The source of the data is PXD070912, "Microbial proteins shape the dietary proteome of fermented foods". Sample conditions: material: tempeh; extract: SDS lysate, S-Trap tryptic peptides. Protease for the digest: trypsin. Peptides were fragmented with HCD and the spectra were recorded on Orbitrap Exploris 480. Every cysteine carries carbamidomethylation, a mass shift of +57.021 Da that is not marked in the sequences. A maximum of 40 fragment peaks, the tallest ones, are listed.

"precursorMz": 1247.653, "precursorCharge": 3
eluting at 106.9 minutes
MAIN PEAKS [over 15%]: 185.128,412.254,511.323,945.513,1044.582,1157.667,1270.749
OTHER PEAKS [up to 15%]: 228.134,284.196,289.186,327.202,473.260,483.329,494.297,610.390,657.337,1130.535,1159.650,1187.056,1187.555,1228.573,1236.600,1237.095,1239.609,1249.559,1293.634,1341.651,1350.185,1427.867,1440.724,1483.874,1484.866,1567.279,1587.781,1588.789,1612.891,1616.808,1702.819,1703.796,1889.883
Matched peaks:
y3 +AAK: 289.186
y9: 945.513
y9 2+: 473.260
y10 +V: 1044.582
y11 +I: 1157.667
y12 +L: 1270.749
y16: 1612.891
b2 +AL: 185.128
b3 +V: 284.196
b4 +Q: 412.254
b5 +V: 511.323
b6 +V: 610.390
b5-NH3: 494.297
a5: 483.329
internal VQ: 228.134
internal VQV: 327.202
internal PQNFAV: 657.337
First choice: ALVQVVNCNGERVFDGELQEGGVLIVPQNFAVAAK (good)
Elemental formula: C165H266N46O51S
Theoretical neutral mass: 3739.9356 Da
Intensity explained: 64%
Cleavages seen: 11 of 34